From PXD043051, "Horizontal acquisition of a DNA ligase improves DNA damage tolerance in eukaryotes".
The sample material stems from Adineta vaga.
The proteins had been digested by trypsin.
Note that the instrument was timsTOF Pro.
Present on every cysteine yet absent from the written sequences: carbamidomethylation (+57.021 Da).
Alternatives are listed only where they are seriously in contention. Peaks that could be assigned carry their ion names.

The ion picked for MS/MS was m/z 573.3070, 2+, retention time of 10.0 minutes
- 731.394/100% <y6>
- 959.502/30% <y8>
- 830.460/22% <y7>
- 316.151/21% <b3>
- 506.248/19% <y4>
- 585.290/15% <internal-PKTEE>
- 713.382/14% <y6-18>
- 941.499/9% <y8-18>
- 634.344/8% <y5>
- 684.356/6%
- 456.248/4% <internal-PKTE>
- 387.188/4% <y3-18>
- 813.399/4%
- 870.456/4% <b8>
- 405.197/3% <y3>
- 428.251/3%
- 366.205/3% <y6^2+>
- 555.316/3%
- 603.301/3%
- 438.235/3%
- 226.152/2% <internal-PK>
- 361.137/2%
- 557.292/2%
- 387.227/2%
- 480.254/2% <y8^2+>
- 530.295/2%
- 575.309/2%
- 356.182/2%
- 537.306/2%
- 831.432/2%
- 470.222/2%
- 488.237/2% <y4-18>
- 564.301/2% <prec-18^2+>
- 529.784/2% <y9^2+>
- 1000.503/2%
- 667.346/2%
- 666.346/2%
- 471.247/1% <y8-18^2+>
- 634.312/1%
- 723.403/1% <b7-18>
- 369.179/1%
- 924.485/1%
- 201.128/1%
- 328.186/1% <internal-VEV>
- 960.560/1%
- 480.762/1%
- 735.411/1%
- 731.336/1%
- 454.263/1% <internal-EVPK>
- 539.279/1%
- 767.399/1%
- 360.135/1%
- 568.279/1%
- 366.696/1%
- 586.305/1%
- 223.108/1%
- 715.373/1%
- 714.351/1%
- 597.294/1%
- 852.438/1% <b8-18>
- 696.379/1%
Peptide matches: {"SVEVPKTEEK": 0.99}
Monoisotopic mass: 1144.5976 Da
Precursor error: +1.6 ppm
Cleavages seen: 8 of 9
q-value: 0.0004
Order not shown by the fragments: E9-K10